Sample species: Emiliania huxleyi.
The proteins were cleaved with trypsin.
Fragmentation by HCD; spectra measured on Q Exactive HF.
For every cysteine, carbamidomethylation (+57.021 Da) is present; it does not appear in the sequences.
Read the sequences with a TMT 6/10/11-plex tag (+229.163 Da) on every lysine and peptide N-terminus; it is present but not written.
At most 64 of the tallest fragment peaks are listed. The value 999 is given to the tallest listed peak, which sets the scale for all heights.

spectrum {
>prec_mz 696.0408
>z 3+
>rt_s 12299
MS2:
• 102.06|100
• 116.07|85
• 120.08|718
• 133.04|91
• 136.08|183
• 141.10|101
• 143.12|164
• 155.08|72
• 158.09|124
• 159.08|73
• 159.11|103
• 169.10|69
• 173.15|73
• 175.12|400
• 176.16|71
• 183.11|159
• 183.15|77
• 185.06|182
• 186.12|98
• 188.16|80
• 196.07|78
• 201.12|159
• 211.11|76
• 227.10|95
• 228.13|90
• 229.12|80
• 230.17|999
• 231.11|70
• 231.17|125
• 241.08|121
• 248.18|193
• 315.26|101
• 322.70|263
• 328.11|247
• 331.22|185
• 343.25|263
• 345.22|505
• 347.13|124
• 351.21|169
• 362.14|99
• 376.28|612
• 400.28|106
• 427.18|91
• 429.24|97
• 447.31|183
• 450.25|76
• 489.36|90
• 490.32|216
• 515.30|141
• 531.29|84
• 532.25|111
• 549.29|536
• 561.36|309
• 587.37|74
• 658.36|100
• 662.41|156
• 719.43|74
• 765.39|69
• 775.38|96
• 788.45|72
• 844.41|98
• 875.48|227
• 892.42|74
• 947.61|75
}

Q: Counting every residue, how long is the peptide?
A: 18 residues.

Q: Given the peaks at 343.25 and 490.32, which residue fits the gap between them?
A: Here the gap is 147.07, a match for phenylalanine (F) with its residue mass of 147.07.

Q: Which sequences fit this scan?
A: IFATGSSVEVTSFADGLR, probability 99%

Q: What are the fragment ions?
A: 102.06 immonium E; 120.08 immonium F; 158.09 y1-NH3; 175.12 y1; 230.17 cleaved tag; 315.26 a1; 343.25 b1; 345.22 y3; 490.32 b2; 531.29 y5; 561.36 b3; 662.41 b4; 719.43 b5; 765.39 y7; 788.45 b6-H2O; 875.48 b7-H2O

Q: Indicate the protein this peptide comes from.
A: Agenet domain-containing protein (EMIHUDRAFT_218410, R1BDT8), residues 162 to 179.